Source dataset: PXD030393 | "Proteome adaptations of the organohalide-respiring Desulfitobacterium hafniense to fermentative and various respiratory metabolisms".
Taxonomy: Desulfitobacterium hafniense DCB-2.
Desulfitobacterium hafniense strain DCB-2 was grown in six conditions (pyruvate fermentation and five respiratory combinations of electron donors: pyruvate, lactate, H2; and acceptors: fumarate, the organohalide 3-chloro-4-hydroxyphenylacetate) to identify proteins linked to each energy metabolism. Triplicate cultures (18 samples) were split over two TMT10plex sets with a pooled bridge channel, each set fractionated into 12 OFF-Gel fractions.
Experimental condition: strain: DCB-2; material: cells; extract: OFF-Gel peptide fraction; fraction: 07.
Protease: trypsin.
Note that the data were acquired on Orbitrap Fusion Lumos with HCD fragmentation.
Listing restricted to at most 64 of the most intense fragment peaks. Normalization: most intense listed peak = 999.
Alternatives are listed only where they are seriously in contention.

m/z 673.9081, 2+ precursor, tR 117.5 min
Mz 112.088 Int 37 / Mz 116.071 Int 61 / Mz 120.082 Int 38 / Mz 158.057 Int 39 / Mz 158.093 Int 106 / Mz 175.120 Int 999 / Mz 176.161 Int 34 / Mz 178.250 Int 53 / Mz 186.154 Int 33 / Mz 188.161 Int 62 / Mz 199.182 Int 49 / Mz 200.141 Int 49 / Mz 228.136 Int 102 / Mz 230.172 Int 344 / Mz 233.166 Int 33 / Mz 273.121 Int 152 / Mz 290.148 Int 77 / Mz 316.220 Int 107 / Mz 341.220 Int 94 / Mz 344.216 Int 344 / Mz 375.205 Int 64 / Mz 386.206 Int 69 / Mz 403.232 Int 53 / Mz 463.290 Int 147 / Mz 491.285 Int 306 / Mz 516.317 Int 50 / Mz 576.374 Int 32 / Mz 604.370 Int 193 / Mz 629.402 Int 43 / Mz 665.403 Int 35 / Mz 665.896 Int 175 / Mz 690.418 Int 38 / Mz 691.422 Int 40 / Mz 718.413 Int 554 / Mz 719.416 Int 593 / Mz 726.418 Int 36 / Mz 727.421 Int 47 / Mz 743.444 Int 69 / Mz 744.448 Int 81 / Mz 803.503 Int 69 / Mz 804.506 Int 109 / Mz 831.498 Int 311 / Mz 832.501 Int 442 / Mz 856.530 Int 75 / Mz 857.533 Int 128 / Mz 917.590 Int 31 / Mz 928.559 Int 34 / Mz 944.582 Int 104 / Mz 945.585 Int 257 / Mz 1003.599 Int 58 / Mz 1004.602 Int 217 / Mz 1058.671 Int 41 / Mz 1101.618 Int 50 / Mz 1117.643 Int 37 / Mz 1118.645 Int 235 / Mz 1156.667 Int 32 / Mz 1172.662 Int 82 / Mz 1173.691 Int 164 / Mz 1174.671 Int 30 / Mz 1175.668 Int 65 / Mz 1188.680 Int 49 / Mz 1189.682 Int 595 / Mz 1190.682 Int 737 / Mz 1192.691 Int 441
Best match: (+229.16)-NFLNLLIDR
Est. probability: 0.99
Not ruled out: none
Modifications: a TMT 6/10/11-plex tag on the N-terminus
Matched intensity: 48%
Cleavages seen: 8 of 8
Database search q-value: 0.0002
Protein match: ATP synthase subunit delta (atpH, B8FZ37)
Protein's organism: Desulfitobacterium hafniense
Measured neutral mass: 1345.802 Da
Stretches of unproven order: none
Assigned peaks:
Mz 112.088 Int 37 imm. R-17 / Mz 116.071 Int 61 unknown / Mz 120.082 Int 38 imm. F / Mz 158.057 Int 39 unknown / Mz 158.093 Int 106 y1-17 / Mz 175.120 Int 999 y1 / Mz 176.161 Int 34 unknown / Mz 178.250 Int 53 unknown / Mz 186.154 Int 33 unknown / Mz 188.161 Int 62 unknown / Mz 199.182 Int 49 unknown / Mz 200.141 Int 49 internal-LN-28 / Mz 228.136 Int 102 internal-LN / Mz 230.172 Int 344 intact tag / Mz 233.166 Int 33 unknown / Mz 273.121 Int 152 y2-17 / Mz 290.148 Int 77 y2 / Mz 316.220 Int 107 a1 / Mz 341.220 Int 94 internal-LNL / Mz 344.216 Int 344 b1 / Mz 375.205 Int 64 internal-FLN / Mz 386.206 Int 69 y3-17 / Mz 403.232 Int 53 y3 / Mz 463.290 Int 147 a2 / Mz 491.285 Int 306 b2 / Mz 516.317 Int 50 y4 / Mz 576.374 Int 32 a3 / Mz 604.370 Int 193 b3 / Mz 629.402 Int 43 y5 / Mz 665.403 Int 35 unknown / Mz 665.896 Int 175 unknown / Mz 690.418 Int 38 a4 / Mz 691.422 Int 40 unknown / Mz 718.413 Int 554 b4 / Mz 719.416 Int 593 unknown / Mz 726.418 Int 36 y6-17 / Mz 727.421 Int 47 unknown / Mz 743.444 Int 69 y6 / Mz 744.448 Int 81 unknown / Mz 803.503 Int 69 a5 / Mz 804.506 Int 109 unknown / Mz 831.498 Int 311 b5 / Mz 832.501 Int 442 unknown / Mz 856.530 Int 75 y7 / Mz 857.533 Int 128 unknown / Mz 917.590 Int 31 unknown / Mz 928.559 Int 34 unknown / Mz 944.582 Int 104 b6 / Mz 945.585 Int 257 unknown / Mz 1003.599 Int 58 y8 / Mz 1004.602 Int 217 unknown / Mz 1058.671 Int 41 unknown / Mz 1101.618 Int 50 unknown / Mz 1117.643 Int 37 unknown / Mz 1118.645 Int 235 unknown / Mz 1156.667 Int 32 unknown / Mz 1172.662 Int 82 unknown / Mz 1173.691 Int 164 unknown / Mz 1174.671 Int 30 unknown / Mz 1175.668 Int 65 unknown / Mz 1188.680 Int 49 unknown / Mz 1189.682 Int 595 unknown / Mz 1190.682 Int 737 unknown / Mz 1192.691 Int 441 unknown